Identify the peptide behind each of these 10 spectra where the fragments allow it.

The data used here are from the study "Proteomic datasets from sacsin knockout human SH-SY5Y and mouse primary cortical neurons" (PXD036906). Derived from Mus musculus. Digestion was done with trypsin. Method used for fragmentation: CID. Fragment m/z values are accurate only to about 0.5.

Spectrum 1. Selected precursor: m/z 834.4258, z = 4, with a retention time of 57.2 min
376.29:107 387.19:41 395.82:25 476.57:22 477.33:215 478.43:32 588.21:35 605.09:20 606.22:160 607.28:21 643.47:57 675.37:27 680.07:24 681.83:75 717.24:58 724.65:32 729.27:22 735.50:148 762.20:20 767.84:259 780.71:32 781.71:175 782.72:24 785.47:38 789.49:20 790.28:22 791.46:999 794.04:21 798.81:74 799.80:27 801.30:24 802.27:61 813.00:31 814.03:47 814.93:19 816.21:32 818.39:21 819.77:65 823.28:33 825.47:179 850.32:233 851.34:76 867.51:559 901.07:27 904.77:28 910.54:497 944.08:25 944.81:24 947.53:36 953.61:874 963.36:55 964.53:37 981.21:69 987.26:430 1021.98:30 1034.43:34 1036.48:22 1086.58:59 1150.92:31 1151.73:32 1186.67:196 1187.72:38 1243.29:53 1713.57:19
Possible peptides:
  [+229.1629]-K[+229.1629]AN[+0.9840]GNARPETVTNDDEEALDEETK[+229.1629] 75%
  [+229.1629]-K[+229.1629]ANGNARPETVTN[+0.9840]DDEEALDEETK[+229.1629] 10%
  [+229.1629]-K[+229.1629]ANGN[+0.9840]ARPETVTNDDEEALDEETK[+229.1629] 5%
The peaks do not settle the modification site.
Observed mass: 3333.674 Da
Annotated peaks for the leading candidate: y1+ = 376.29, b3++ = 387.19, y2+ = 477.33, y2+ M+1 = 478.43, y3+ = 606.22, y3+ M+1 = 607.28, y4+ = 735.50, b17+++ = 767.84, b18+++ = 791.46, y5+ = 850.32, y5+ M+1 = 851.34, b20+++ = 867.51, b21+++ = 910.54, b22+++ = 953.61, y6+ = 963.36, b23+++ = 987.26, b15++ = 1021.98, y7+ = 1034.43, b16++ = 1086.58, b18++ = 1186.67, b19++ = 1243.29

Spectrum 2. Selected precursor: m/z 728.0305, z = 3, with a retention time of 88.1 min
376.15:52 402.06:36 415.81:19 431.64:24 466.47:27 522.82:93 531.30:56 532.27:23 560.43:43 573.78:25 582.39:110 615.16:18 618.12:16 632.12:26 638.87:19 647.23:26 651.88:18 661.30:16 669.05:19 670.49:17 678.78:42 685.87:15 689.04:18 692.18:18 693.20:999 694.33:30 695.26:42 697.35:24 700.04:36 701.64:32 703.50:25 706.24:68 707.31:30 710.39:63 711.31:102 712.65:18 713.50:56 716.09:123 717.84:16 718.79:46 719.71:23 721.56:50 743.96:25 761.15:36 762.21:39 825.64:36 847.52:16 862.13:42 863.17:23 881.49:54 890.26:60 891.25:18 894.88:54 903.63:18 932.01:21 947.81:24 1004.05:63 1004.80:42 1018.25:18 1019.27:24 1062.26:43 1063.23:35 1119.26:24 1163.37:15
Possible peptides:
  [+229.1629]-MEQLMSITQEETENLR picked at isotope +1 90%
Modified residues: a TMT 6/10/11-plex tag on the N-terminus
Bonds covered: 6 of 15
Observed mass: 2181.070 Da (M+1 peak)
Annotated peaks: y3+ = 402.06, b7-H2O++ = 522.82, b8++ = 582.39, y5+ = 632.12, b10++ = 711.31, y6+ = 761.15, b5+ = 862.13, b5+ M+1 = 863.17, y8+ = 1018.25, b7+ = 1062.26, b7+ M+1 = 1063.23, y9+ = 1119.26, b8+ = 1163.37

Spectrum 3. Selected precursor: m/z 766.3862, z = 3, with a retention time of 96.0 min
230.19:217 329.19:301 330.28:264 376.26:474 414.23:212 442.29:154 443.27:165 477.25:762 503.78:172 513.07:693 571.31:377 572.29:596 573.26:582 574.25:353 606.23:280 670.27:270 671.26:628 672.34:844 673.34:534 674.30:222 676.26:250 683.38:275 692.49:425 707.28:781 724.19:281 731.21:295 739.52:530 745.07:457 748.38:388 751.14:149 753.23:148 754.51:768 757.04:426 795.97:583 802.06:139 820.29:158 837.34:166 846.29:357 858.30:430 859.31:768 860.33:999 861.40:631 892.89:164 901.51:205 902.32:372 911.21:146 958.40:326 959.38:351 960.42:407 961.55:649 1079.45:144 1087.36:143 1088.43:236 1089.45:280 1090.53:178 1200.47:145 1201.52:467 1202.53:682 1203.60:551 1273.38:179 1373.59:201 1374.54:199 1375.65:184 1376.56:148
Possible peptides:
  [+229.1629]-IAVYSC[+47.9847]PFDGM[+15.9949]ITETK[+229.1629] 80%
Observed mass: 2296.137 Da
Annotated peaks: y1+ = 376.26, b2+ = 414.23, y2+ = 477.25, y3+ = 606.23, b4+ = 676.26, y10-H2O++ = 683.38, y10++ = 692.49, y4+ = 707.28, b11++ = 739.52, b12++ = 795.97, y5+ = 820.29, b13-H2O++ = 837.34, b13++ = 846.29, y13++ = 892.89, b14++ = 911.21, b15++ = 961.55, b9+ = 1273.38

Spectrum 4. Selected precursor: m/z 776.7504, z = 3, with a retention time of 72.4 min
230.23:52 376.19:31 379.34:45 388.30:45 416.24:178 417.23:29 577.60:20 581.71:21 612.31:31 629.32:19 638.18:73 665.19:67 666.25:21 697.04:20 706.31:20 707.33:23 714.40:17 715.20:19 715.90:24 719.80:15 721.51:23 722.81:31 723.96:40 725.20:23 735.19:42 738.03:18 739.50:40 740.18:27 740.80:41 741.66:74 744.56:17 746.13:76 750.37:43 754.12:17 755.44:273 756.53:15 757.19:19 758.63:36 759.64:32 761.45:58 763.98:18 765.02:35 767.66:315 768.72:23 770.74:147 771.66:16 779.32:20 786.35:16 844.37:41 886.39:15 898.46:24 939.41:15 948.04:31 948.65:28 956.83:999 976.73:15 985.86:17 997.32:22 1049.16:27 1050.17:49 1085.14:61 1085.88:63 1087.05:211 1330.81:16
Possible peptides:
  [+229.1629]-WPQEQVC[+57.0215]NGLEQPRK[+229.1629] picked at isotope +1 98%
Modified residues: a TMT 6/10/11-plex tag on the N-terminus, carbamidomethylation on C7 and a TMT 6/10/11-plex tag on K15
Bonds covered: 5 of 14
Observed mass: 2327.229 Da (M+1 peak)
Annotated peaks: y1+ = 376.19, y4++ = 379.34, a1+ = 388.30, b1+ = 416.24, b1+ M+1 = 417.23, y3-NH3+ = 612.31, b10++ = 721.51, y4-H2O+ = 739.50, y14++ = 956.83, y9+ = 1330.81

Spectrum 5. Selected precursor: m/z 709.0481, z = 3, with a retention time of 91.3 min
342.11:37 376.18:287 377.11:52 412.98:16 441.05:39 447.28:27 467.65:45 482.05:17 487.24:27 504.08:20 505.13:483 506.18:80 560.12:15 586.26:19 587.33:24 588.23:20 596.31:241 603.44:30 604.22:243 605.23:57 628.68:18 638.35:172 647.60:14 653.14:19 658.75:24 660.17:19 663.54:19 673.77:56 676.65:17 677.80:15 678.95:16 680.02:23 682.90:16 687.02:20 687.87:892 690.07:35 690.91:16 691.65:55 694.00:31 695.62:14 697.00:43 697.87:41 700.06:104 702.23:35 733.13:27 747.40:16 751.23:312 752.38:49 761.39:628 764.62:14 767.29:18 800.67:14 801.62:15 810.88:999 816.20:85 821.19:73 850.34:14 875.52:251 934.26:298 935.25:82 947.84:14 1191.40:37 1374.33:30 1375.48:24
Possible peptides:
  [+229.1629]-EAPYMLPEDVFVEK[+229.1629] 99%
Modified residues: a TMT 6/10/11-plex tag on the N-terminus and a TMT 6/10/11-plex tag on K14
Bonds covered: 8 of 13
Observed mass: 2124.122 Da
Annotated peaks: y1+ = 376.18, y1+ M+1 = 377.11, y2+ = 505.13, y2+ M+1 = 506.18, y8++ = 596.31, y3+ = 604.22, y3+ M+1 = 605.23, b9++ = 638.35, b10++ = 687.87, b4+ = 690.07, b4+ M+1 = 690.91, y4+ = 751.23, b11++ = 761.39, b12++ = 810.88, b5+ = 821.19, b13++ or y13-NH3++ = 875.52, b6+ = 934.26, b6+ M+1 = 935.25, y8+ = 1191.40

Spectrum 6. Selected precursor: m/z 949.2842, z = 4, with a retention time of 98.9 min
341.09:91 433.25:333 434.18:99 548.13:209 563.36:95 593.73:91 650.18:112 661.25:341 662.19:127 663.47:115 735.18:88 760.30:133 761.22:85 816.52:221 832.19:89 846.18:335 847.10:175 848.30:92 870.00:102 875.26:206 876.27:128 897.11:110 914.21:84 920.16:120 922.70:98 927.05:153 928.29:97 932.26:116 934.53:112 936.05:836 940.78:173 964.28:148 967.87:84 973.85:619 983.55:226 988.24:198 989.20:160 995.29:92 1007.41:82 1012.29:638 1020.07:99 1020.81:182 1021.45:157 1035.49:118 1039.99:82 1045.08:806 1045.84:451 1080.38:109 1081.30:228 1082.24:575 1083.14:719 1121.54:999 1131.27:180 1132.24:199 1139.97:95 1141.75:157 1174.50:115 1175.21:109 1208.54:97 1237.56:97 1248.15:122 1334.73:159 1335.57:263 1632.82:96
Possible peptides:
  [+229.1629]-AAPETFPQDIFSTGLK[+229.1629]PVGGPVHLDVLDGK[+229.1629] picked at isotope +1 99%
Modified residues: a TMT 6/10/11-plex tag on the N-terminus, a TMT 6/10/11-plex tag on K16 and a TMT 6/10/11-plex tag on K30
Bonds covered: 16 of 29
Observed mass: 3793.108 Da (M+1 peak)
Annotated peaks: y2+ = 433.25, y2+ M+1 = 434.18, y3+ = 548.13, y8++ = 563.36, y4+ = 661.25, y4+ M+1 = 662.19, y5+ = 760.30, y5+ M+1 = 761.22, y14++ = 816.52, y20+++ = 832.19, b6+ = 846.18, b6+ M+1 = 847.10, y21+++ = 870.00, y6+ = 875.26, y6+ M+1 = 876.27, b23+++ = 936.05, b24+++ = 973.85, y7+ = 988.24, y15++ = 995.29, b26+++ = 1045.08, y17++ = 1080.38, b16++ = 1081.30, b29+++ = 1139.97, y19++ = 1174.50, b19++ = 1208.54, y20++ = 1248.15, b22++ = 1334.73

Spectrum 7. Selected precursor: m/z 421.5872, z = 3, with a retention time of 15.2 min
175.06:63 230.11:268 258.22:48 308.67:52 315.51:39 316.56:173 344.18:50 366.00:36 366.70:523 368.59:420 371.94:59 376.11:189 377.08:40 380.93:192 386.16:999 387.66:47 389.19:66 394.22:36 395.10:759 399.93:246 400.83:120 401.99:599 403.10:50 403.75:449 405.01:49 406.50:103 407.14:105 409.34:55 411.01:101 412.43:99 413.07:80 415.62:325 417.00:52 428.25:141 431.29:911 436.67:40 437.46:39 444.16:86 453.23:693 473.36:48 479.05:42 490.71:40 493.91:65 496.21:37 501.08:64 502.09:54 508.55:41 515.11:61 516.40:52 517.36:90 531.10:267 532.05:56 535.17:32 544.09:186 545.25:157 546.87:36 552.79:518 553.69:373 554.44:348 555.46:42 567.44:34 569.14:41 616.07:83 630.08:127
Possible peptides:
  [+229.1629]-RMDVRLSR picked at isotope +1 55%
  [+229.1629]-GDEVTRK[+229.1629] 15%
Another sequence also explains some of the peaks.
Observed mass: 1261.740 Da (M+1 peak)
Annotated peaks for the leading candidate: y1+ = 175.06, b3++ = 316.56, b4++ = 366.70, b1+ = 386.16, b5++ = 444.16, y4+ = 531.10, y4+ M+1 = 532.05, b7++ = 544.09, y5+ = 630.08

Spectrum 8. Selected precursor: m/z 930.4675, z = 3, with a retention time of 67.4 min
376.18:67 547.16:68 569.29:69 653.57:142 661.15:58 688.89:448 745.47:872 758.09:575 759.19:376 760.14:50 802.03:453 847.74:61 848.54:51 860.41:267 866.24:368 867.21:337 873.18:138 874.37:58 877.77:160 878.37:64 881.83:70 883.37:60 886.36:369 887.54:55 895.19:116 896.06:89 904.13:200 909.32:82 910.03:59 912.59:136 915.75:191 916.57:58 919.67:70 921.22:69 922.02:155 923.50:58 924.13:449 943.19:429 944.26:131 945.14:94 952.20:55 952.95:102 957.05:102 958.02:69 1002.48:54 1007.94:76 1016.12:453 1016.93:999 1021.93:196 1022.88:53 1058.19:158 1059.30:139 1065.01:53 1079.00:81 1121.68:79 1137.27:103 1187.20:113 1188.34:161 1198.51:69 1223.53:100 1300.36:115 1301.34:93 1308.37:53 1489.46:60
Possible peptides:
  [+229.1629]-DRPSSAMYPAAILEN[+0.9840]GQPPNFQR 90%
Modified residues: a TMT 6/10/11-plex tag on the N-terminus and deamidation on N15
Bonds covered: 11 of 22
Observed mass: 2788.381 Da
Annotated peaks: y4-NH3+ = 547.16, b8++ = 569.29, b10++ = 653.57, y5+ = 661.15, b11++ = 688.89, b12++ = 745.47, y6+ = 758.09, b13++ = 802.03, b14++ = 866.24, y7+ = 886.36, y7+ M+1 = 887.54, y8+ = 943.19, y8+ M+1 = 944.26, b16++ = 952.95, b17++ = 1016.93, y9+ = 1058.19, b18++ = 1065.01, b8+ = 1137.27, y10+ = 1187.20, y22++ = 1223.53, y11+ = 1300.36, y11+ M+1 = 1301.34, b12+ = 1489.46

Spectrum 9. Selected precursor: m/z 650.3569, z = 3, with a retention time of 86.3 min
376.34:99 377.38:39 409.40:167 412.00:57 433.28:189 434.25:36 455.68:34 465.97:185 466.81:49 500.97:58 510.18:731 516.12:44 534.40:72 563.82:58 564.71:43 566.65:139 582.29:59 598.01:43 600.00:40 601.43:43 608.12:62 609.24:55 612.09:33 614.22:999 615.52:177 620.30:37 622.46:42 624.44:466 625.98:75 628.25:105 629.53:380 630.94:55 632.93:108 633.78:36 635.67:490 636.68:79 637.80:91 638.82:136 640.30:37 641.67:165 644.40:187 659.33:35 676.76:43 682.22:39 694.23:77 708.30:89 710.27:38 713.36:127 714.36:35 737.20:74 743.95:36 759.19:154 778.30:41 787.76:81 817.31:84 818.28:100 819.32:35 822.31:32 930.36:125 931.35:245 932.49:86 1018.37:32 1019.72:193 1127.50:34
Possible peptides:
  [+229.1629]-YN[+0.9840]PNVLPVQC[+57.0215]TGK[+229.1629] 50%
  [+229.1629]-YNPN[+0.9840]VLPVQC[+57.0215]TGK[+229.1629] 25%
  [+229.1629]-YNPNVLPVQ[+0.9840]C[+57.0215]TGK[+229.1629] 20%
The peaks do not settle the modification site.
Observed mass: 1948.049 Da
Annotated peaks for the leading candidate: y1+ = 376.34, y2+ = 433.28, y2+ M+1 = 434.25, y7++ = 510.18, y3+ = 534.40, y8++ = 566.65, b9++ = 628.25, parent-H2O+++ = 644.40, y4+ = 694.23, b10++ = 708.30, b11++ = 759.19, b12++ = 787.76, b5+ = 818.28, b5+ M+1 = 819.32, y5+ = 822.31, b6+ = 931.35, b6+ M+1 = 932.49, y7+ = 1018.37, b8+ = 1127.50

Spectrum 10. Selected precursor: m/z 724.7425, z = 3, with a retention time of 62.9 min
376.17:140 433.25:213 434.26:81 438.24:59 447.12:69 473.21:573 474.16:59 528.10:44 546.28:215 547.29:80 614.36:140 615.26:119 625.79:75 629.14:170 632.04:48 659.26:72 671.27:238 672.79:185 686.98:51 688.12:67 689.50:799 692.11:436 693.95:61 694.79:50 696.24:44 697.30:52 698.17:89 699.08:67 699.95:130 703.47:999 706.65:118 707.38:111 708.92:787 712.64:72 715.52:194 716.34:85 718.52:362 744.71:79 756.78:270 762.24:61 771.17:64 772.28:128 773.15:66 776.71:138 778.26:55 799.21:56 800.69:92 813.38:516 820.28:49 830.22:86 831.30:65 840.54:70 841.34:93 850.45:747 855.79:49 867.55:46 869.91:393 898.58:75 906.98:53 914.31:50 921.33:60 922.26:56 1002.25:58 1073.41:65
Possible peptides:
  [+229.1629]-AAITQHC[+57.0215]TDLGNLLGK[+229.1629] picked at isotope +2 30%
  [+229.1629]-AAITQ[+0.9840]HC[+57.0215]TDLGNLLGK[+229.1629] picked at isotope +1 30%
The 1 Da shift has two readings: isotope or deamidation.
Observed mass: 2171.206 Da (M+2 peak)
Annotated peaks for the leading candidate: y1+ = 376.17, y2+ = 433.25, y2+ M+1 = 434.26, y3+ = 546.28, y3+ M+1 = 547.29, b9++ = 614.36, y4+ = 659.26, b10++ = 671.27, b5-NH3+ = 697.30, b12++ = 756.78, b13++ or y6-NH3+ = 813.38, y6+ = 830.22, b14++ = 869.91